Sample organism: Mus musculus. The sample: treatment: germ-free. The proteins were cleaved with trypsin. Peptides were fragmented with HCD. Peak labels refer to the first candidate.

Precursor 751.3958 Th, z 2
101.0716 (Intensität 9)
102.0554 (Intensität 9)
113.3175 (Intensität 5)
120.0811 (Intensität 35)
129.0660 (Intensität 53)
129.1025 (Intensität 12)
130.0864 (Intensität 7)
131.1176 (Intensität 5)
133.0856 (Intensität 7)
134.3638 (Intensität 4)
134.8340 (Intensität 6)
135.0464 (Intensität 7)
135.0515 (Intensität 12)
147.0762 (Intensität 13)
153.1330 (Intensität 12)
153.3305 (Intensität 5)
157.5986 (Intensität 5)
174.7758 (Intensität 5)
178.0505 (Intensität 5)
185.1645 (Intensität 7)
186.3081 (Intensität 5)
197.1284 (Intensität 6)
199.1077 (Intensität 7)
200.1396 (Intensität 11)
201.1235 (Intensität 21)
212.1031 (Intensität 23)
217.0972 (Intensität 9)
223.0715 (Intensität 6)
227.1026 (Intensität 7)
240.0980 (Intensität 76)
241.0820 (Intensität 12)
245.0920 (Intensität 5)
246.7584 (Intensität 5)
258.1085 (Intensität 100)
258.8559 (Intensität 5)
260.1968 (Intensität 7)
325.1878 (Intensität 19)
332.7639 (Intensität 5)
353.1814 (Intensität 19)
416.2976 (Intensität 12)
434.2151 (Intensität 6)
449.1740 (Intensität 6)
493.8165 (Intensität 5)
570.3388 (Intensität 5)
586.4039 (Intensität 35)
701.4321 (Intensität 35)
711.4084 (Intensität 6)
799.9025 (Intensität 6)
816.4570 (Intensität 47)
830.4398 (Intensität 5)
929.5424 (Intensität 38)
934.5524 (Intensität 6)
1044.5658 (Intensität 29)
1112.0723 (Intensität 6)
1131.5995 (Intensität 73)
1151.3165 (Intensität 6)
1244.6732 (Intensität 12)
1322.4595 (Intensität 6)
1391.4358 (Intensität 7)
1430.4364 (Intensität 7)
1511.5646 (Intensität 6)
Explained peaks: 260.20 (y2 +KL), 416.30 (y3 +R), 586.40 (y5 +AV), 701.43 (y6 +D), 816.46 (y7 +D), 929.54 (y8 +I), 1044.57 (y9 +D), 1131.60 (y10 +S), 1244.67 (y11 +I), 258.11 (b2 +EQ), 240.10 (b2-H2O), 241.08 (b2-NH3), 353.18 (b3-H2O), 102.06 (a1), 201.12 (internal IS), 101.07 (immonium Q)
Candidate peptides:
  EQISDIDDAVRKL: 99%
Modifications: none | Theoretical neutral mass: 1500.7784 Da | Precursor mass error: -0.9 ppm | Share of listed intensity explained: 57% | Observed mass: 1500.777 Da | Residues the ladder does not order: E1-Q2, A9-V10, K12-L13